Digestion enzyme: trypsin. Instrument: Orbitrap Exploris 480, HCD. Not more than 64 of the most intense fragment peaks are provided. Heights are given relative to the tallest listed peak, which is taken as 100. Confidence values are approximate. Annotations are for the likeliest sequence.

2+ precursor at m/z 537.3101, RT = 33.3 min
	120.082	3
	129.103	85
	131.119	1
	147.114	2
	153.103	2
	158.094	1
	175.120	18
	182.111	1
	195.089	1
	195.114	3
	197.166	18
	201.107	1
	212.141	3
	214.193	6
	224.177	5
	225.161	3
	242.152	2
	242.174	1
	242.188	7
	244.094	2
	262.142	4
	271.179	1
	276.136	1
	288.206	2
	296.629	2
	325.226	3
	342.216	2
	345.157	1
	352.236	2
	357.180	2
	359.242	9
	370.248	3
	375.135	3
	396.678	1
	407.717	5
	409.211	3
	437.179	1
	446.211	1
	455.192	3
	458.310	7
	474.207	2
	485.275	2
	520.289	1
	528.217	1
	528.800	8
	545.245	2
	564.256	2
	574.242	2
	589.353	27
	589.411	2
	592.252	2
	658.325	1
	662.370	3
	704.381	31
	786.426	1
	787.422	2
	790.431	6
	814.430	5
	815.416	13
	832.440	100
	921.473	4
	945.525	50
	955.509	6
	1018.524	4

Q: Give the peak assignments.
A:
| m/z | ion |
|---|---|
| 175.12 | y1 +R |
| 288.21 | y2 +I |
| 359.24 | y3 +A |
| 458.31 | y4 +V |
| 589.35 | y5 +M |
| 704.38 | y6 +D |
| 832.44 | y7 +Q |
| 945.53 | y8 +I |
| 242.19 | b2 +KI |
| 370.25 | b3 +Q |
| 485.28 | b4 +D |
| 786.43 | b7 +MVA |
| 158.09 | y1-NH3 |
| 271.18 | y2-NH3 |
| 342.22 | y3-NH3 |
| 814.43 | y7-H2O |
| 815.42 | y7-NH3 |
| 407.72 | y7-H2O 2+ |
| 224.18 | b2-H2O |
| 225.16 | b2-NH3 |
| 352.24 | b3-H2O |
| 214.19 | a2 |
| 528.80 | precursor-NH3 2+ |
| 242.15 | internal IQ |
| 244.09 | internal QD |
| 357.18 | internal IQD |
| 375.14 | internal QDM |
| 474.21 | internal QDMV |

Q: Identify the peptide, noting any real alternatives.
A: KIQDMVAIR [99%]

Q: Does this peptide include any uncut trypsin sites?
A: Yes; the enzyme missed 1, after K1.

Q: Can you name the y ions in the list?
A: y1, y2, y3, y4, y5, y6, y7 and y8.